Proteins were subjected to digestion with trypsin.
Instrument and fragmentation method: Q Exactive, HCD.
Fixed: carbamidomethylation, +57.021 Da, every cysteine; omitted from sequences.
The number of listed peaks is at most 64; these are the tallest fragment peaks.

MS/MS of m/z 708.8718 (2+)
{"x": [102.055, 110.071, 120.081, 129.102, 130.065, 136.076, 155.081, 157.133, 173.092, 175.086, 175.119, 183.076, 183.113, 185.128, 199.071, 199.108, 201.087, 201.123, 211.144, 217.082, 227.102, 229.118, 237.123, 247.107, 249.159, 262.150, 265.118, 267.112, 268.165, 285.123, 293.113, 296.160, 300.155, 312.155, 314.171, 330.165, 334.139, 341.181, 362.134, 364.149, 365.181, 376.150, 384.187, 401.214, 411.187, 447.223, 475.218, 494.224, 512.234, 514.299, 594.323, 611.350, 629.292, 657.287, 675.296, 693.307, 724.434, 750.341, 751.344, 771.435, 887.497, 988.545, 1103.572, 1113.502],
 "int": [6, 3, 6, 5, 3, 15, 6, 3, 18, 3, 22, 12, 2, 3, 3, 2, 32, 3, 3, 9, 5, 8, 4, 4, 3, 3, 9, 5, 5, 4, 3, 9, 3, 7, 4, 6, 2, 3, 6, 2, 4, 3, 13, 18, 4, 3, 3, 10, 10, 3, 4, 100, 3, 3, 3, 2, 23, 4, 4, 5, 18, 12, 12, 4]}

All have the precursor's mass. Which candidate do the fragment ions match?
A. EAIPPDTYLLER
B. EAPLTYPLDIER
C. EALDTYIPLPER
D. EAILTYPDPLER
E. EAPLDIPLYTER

C

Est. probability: 0.99
Peak labels: y1 +R = 175.119; y3 +PE = 401.214; y4 +L = 514.299; y5 +P = 611.350; y6 +I = 724.434; y7 +Y = 887.497; y8 +T = 988.545; y9 +D = 1103.572; b2 +EA = 201.087; b3 +L = 314.171; b6 +DTY = 693.307; y3-17 = 384.187; y5-17 = 594.323; b2-18 = 183.076; b3-18 = 296.160; b4-18 = 411.187; b5-18 = 512.234; b6-18 = 675.296; a1 = 102.055; a2 = 173.092; internal-AL-28 = 157.133; internal-AL = 185.128; internal-DT-18 = 199.071; internal-PE-28 = 199.108; internal-LD-28 = 201.123; internal-IP = 211.144; internal-DT = 217.082; internal-PE = 227.102; internal-LD = 229.118; internal-TY-28 = 237.123; internal-TY-18 = 247.107; internal-TY = 265.118; internal-ALD = 300.155; internal-LDT-18 = 312.155; internal-LDT = 330.165; imm(Y) = 136.076